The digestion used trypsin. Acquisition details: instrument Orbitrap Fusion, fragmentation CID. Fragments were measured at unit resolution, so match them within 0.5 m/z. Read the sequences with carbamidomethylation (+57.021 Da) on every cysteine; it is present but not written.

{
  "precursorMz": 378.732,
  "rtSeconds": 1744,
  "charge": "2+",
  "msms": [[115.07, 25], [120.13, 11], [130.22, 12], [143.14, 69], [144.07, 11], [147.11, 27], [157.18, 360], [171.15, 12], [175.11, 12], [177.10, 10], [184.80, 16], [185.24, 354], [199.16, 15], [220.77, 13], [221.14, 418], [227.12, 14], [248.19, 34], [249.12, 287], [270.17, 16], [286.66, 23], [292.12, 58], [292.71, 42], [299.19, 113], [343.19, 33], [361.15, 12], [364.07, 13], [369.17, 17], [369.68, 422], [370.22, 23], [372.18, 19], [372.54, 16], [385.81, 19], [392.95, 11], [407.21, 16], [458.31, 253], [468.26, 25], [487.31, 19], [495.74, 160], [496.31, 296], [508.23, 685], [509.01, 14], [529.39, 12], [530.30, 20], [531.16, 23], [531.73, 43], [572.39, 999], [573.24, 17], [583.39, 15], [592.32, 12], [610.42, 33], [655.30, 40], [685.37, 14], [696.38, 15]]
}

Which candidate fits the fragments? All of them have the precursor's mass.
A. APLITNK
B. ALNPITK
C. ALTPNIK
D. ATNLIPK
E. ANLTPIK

Choose B, ALNPITK. Totals of matched b and y ions: 5 for A, 12 for B, 7 for C, 6 for D and 7 for E.

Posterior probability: 99%
Matched peaks: 147.11 y1, 157.18 a2, 185.24 b2, 248.19 y2, 286.66 y5++, 299.19 b3, 369.68 precursor-H2O++, 458.31 y4, 572.39 y5, 573.24 y5 iso1, 610.42 b6